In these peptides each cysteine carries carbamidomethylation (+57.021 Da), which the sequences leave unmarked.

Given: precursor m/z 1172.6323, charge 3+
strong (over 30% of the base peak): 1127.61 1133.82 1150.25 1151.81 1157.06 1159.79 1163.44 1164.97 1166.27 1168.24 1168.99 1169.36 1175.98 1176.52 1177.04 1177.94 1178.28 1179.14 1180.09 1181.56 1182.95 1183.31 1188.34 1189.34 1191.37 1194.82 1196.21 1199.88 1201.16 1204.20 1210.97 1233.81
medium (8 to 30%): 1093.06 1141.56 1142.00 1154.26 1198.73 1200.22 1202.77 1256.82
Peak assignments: -
Proposed sequence: ISSLVTGGGASAGPPLGPALGPLGVNIM[Oxidation]EVINAINDK, uncertain, 60%
Precursor neutral mass: 3514.875 Da

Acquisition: This sample is of Nitrosopumilus maritimus SCM1 origin. Conditions of this sample: strain: SCM1; material: whole cells; medium: trace metal clean medium with 1 mM ammonia. enzyme=trypsin. MS instrument: Orbitrap Fusion. Fragment m/z values are accurate only to about 0.5.